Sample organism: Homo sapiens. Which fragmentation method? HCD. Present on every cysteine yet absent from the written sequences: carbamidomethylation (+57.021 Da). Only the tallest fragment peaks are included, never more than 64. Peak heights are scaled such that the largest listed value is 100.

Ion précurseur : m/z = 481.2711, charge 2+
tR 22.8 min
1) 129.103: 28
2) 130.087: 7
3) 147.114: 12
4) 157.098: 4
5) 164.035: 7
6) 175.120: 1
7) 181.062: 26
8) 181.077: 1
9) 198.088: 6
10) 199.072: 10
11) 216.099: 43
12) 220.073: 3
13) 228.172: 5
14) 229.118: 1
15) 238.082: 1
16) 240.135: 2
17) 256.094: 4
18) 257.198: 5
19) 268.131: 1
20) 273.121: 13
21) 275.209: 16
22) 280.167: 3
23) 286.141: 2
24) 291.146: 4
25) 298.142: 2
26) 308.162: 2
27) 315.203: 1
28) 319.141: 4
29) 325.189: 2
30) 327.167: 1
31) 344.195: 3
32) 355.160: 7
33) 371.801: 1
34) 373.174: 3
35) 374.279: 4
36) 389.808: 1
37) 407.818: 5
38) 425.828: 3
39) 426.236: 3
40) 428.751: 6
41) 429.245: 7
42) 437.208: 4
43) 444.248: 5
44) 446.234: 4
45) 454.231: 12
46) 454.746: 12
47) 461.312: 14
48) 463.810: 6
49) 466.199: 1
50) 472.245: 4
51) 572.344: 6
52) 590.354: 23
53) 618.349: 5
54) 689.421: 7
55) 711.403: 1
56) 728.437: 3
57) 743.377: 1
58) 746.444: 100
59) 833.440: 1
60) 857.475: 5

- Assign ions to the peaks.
  y1 = 147.11; y2 = 275.21; y3 = 374.28; y4 = 461.31; y5 = 590.35; y6 = 689.42; y7 = 746.44; b2 = 216.10; b3 = 273.12; y1-H2O = 129.10; y1-NH3 = 130.09; y2-H2O = 257.20; y5-H2O = 572.34; y7-H2O = 728.44; y8-NH3 = 857.48; y8-H2O^2 = 428.75; y8-NH3^2 = 429.25; b2-H2O = 198.09; b2-NH3 = 199.07; b3-NH3 = 256.09; b4-NH3 = 355.16; internal-GV = 157.10; internal-VK = 228.17; internal-VE = 229.12; internal-GVE-H2O = 268.13; internal-GVE = 286.14; internal-SVK = 315.20; internal-GVES = 373.17; internal-ESVK = 444.25

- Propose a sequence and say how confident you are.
  SQGVESVKK - 99%